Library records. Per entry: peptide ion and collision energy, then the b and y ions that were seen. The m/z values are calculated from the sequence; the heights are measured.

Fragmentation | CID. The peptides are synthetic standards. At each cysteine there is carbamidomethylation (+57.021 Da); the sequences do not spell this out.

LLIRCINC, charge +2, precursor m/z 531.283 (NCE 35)
179.048 / 32 "y_1"
227.175 / 31 "b_2"
293.091 / 54 "y_2"
328.699 / 2 "b_5^2"
340.259 / 7 "b_3"
361.657 / 1 "y_5^2"
385.241 / 5 "b_6^2"
406.175 / 5 "y_3"
418.199 / 10 "y_6^2"
442.263 / 16 "b_7^2"
474.741 / 9 "y_7^2"
496.361 / 17 "b_4"
566.206 / 11 "y_4"
656.391 / 9 "b_5"
722.307 / 35 "y_5"
769.475 / 100 "b_6"
835.391 / 64 "y_6"
883.518 / 81 "b_7"
948.475 / 2 "y_7"

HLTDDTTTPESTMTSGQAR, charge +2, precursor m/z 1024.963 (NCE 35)
431.236 / 2 "y_4"
467.225 / 5 "b_4"
518.268 / 4 "y_5"
582.252 / 13 "b_5"
619.316 / 6 "y_6"
683.299 / 5 "b_6"
750.356 / 6 "y_7"
766.333 / 6 "b_14^2"
784.347 / 8 "b_7"
849.368 / 12 "y_16^2"
851.404 / 7 "y_8"
885.395 / 36 "b_8"
938.436 / 13 "y_9"
956.434 / 4 "y_18^2"
1067.479 / 2 "y_10"
1111.490 / 6 "b_10"
1164.531 / 100 "y_11"
1198.522 / 2 "b_11"
1265.579 / 22 "y_12"
1299.570 / 2 "b_12"
1366.627 / 14 "y_13"
1430.610 / 4 "b_13"
1467.674 / 23 "y_14"
1531.658 / 3 "b_14"
1582.701 / 12 "y_15"
1618.690 / 2 "b_15"
1697.728 / 8 "y_16"
1798.776 / 29 "y_17"
1803.770 / 1 "b_17"
1874.807 / 2 "b_18"

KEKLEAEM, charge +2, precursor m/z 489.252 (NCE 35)
150.058 / 35 "y_1"
258.145 / 12 "b_2"
279.101 / 18 "y_2"
314.687 / 6 "b_5^2"
350.138 / 24 "y_3"
386.240 / 18 "b_3"
414.727 / 100 "b_7^2"
425.205 / 29 "y_7^2"
499.324 / 12 "b_4"
592.265 / 18 "y_5"
628.366 / 59 "b_5"
699.404 / 65 "b_6"
720.360 / 47 "y_6"
828.446 / 100 "b_7"
849.402 / 100 "y_7"

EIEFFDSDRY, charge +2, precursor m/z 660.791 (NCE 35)
243.134 / 5 "b_2"
328.138 / 20 "y_5^2"
338.182 / 13 "y_2"
372.177 / 8 "b_3"
401.672 / 3 "y_6^2"
453.209 / 11 "y_3"
475.206 / 9 "y_7^2"
519.245 / 8 "b_4"
540.241 / 70 "y_4"
570.254 / 21 "b_9^2"
596.269 / 4 "y_9^2"
655.268 / 17 "y_5"
666.313 / 2 "b_5"
781.340 / 5 "b_6"
802.337 / 100 "y_6"
868.372 / 2 "b_7"
949.405 / 54 "y_7"
983.399 / 2 "b_8"
1078.448 / 33 "y_8"
1139.500 / 7 "b_9"

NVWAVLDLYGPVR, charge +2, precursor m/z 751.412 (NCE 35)
371.240 / 34 "y_3"
400.198 / 7 "b_3"
428.262 / 100 "y_4"
471.235 / 11 "b_4"
570.303 / 18 "b_5"
591.325 / 38 "y_5"
644.856 / 35 "y_11^2"
683.388 / 27 "b_6"
704.409 / 13 "y_6"
798.414 / 9 "b_7"
819.436 / 36 "y_7"
911.499 / 28 "b_8"
932.520 / 34 "y_8"
1031.588 / 16 "y_9"
1074.562 / 84 "b_9"
1102.625 / 15 "y_10"
1131.583 / 40 "b_10"
1288.705 / 13 "y_11"
1327.704 / 5 "b_12"

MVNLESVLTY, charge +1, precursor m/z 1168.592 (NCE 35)
458.243 / 2 "b_4"
587.286 / 7 "b_5"
674.318 / 6 "b_6"
711.356 / 2 "y_6"
773.386 / 29 "b_7"
824.440 / 2 "y_7"
886.470 / 55 "b_8"
938.483 / 2 "y_8"
987.518 / 100 "b_9"

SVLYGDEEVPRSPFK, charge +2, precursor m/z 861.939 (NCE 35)
300.192 / 6 "b_3"
391.234 / 2 "y_3"
463.255 / 2 "b_4"
478.266 / 4 "y_4"
480.269 / 1 "y_8^2"
544.790 / 4 "y_9^2"
602.304 / 2 "y_10^2"
630.815 / 8 "y_11^2"
634.367 / 5 "y_5"
635.304 / 5 "b_6"
712.346 / 34 "y_12^2"
715.352 / 3 "b_13^2"
731.420 / 100 "y_6"
764.346 / 3 "b_7"
768.888 / 54 "y_13^2"
788.886 / 3 "b_14^2"
818.422 / 5 "y_14^2"
830.488 / 45 "y_7"
893.389 / 9 "b_8"
959.531 / 10 "y_8"
992.457 / 9 "b_9"
1088.573 / 22 "y_9"
1089.510 / 16 "b_10"
1203.600 / 6 "y_10"
1245.611 / 5 "b_11"
1260.622 / 25 "y_11"
1332.643 / 6 "b_12"
1423.685 / 12 "y_12"
1536.769 / 1 "y_13"
1576.764 / 2 "b_14"

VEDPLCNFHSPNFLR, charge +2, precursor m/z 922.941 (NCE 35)
646.367 / 21 "y_5"
648.788 / 1 "b_11^2"
702.846 / 2 "y_11^2"
714.313 / 2 "b_6"
733.399 / 20 "y_6"
751.372 / 100 "y_12^2"
808.886 / 21 "y_13^2"
828.356 / 2 "b_7"
870.458 / 12 "y_7"
873.407 / 2 "y_14^2"
975.424 / 3 "b_8"
1017.526 / 5 "y_8"
1112.483 / 8 "b_9"
1131.569 / 6 "y_9"
1199.515 / 10 "b_10"
1291.600 / 4 "y_10"
1670.763 / 2 "b_14"

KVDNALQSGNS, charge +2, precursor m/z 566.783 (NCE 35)
220.093 / 5 "y_2"
228.171 / 4 "b_2"
277.114 / 2 "y_3"
343.198 / 7 "b_3"
364.146 / 43 "y_4"
428.730 / 7 "b_8^2"
457.241 / 14 "b_4"
492.205 / 52 "y_5"
514.262 / 100 "b_10^2"
528.278 / 29 "b_5"
605.289 / 20 "y_6"
641.362 / 55 "b_6"
676.326 / 9 "y_7"
769.420 / 100 "b_7"
790.369 / 7 "y_8"
856.452 / 18 "b_8"
905.396 / 7 "y_9"
913.474 / 16 "b_9"
1004.464 / 2 "y_10"

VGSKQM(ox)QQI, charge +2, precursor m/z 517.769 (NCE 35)
157.097 / 2 "b_2"
244.129 / 3 "b_3"
260.160 / 7 "y_2"
372.224 / 5 "b_4"
388.219 / 17 "y_3"
439.724 / 10 "y_7^2"
452.221 / 100 "b_8^2"
468.234 / 20 "y_8^2"
500.283 / 39 "b_5"
535.254 / 5 "y_4"
647.318 / 15 "b_6"
663.313 / 6 "y_5"
775.377 / 25 "b_7"
791.408 / 3 "y_6"
878.440 / 6 "y_7"
903.435 / 2 "b_8"
935.461 / 4 "y_8"

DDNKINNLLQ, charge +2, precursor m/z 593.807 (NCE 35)
231.061 / 2 "b_2"
260.160 / 18 "y_2"
293.645 / 3 "b_5^2"
345.104 / 3 "b_3"
350.667 / 1 "b_6^2"
373.245 / 10 "y_3"
407.688 / 3 "b_7^2"
421.758 / 3 "y_7^2"
464.230 / 17 "b_8^2"
473.199 / 17 "b_4"
478.780 / 7 "y_8^2"
487.287 / 15 "y_4"
520.772 / 37 "b_9^2"
536.293 / 100 "y_9^2"
586.283 / 25 "b_5"
601.330 / 5 "y_5"
700.326 / 15 "b_6"
714.414 / 13 "y_6"
814.369 / 14 "b_7"
842.509 / 5 "y_7"
927.453 / 34 "b_8"
956.552 / 3 "y_8"
1040.537 / 90 "b_9"

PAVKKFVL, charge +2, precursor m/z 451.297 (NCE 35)
132.102 / 2 "y_1"
169.097 / 12 "b_2"
231.170 / 4 "y_2"
268.166 / 6 "b_3"
336.216 / 3 "b_6^2"
367.252 / 4 "y_6^2"
378.239 / 5 "y_3"
385.750 / 100 "b_7^2"
396.261 / 2 "b_4"
402.771 / 13 "y_7^2"
506.334 / 6 "y_4"
524.355 / 4 "b_5"
634.429 / 8 "y_5"
671.424 / 6 "b_6"
733.497 / 18 "y_6"
770.492 / 9 "b_7"
804.534 / 7 "y_7"

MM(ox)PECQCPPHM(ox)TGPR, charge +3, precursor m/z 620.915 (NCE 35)
279.083 / 7 "b_2"
454.724 / 2 "y_8^2"
577.276 / 3 "y_5"
678.784 / 2 "y_11^2"
791.832 / 100 "y_13^2"
793.268 / 14 "b_6"
908.441 / 1 "y_8"